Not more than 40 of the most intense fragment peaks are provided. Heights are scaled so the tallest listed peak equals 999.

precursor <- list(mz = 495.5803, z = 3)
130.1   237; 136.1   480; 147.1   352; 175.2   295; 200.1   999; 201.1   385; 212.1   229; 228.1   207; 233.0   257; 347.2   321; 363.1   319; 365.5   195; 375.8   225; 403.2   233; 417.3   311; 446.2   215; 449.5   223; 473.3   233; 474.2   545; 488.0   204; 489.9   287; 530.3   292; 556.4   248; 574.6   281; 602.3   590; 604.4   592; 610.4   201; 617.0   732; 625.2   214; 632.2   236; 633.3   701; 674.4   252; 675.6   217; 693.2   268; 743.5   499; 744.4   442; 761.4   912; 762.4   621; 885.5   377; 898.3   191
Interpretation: DHRWESGSLLER
Assignment confidence: 99%
Also possible: none
PTMs: none; Formula: C63H97N21O21; Protein: Transcription elongation regulator 1 (TCERG1, O14776); Neutral mass: 1483.719 Da
Interpreted peaks: 175.2 is y(1); 417.3 is y(3); 530.3 is y(4); 674.4 is y(6); 761.4 is y(7); 446.2 is y(8)^2; 617.0 is y(10)^2; 489.9 is precursor-H2O^3

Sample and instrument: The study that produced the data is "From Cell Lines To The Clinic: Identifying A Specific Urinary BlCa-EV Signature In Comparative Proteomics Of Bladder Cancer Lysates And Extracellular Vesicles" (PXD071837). The sample is from Homo sapiens. enzyme=trypsin. The instrument in this experiment was Orbitrap Eclipse; ions were fragmented by HCD. Fragment m/z values are accurate only to about 0.5.